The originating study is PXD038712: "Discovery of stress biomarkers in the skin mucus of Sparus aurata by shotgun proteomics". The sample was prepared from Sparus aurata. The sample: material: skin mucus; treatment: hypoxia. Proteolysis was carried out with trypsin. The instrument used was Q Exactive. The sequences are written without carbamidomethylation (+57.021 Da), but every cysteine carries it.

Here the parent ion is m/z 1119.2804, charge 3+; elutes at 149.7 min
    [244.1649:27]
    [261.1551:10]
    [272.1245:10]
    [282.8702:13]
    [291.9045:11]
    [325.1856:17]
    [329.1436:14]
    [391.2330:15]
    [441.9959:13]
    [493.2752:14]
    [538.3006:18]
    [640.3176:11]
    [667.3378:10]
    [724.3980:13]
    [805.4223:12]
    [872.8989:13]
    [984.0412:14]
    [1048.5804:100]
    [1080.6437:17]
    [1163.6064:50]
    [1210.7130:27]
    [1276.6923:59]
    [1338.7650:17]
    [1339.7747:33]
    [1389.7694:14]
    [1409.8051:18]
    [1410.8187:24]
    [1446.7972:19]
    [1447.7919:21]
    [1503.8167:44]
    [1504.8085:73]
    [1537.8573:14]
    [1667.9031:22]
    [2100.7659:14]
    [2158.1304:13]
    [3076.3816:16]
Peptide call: GLIDGTTGLRLLQAQESVGGILDPNLSVFFPK
Confidence: probable
Modified residues: none; Elemental formula: C152H247N39O46; Calculated monoisotopic mass: 3354.8187 Da; Share of listed intensity explained: 70%; Cleavages seen: 14 of 31; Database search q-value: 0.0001; Protein: Desmoplakin b (LOC115591463, A0A671W225); Location: 3548-3579; Residues the ladder does not order: G1-L12, E16-V18, P24-L26, S27-V28, P31-K32
Peak annotations: 1048.5804 -> y9+ | 1504.8085 -> y14+ 13C | 1276.6923 -> y11+ | 1163.6064 -> y10+ | 1503.8167 -> y14+ | 244.1649 -> y2+ | 1210.7130 -> b12+ | 1410.8187 -> b14+ 13C | 1447.7919 -> y13+ 13C | 1446.7972 -> y13+ | 538.3006 -> y4+ | 1409.8051 -> b14+ | 325.1856 -> int PNL | 1338.7650 -> b13+ | 391.2330 -> y3+ | 1389.7694 -> y12+ | 329.1436 -> int AQE | 1537.8573 -> b15+ | 724.3980 -> y6+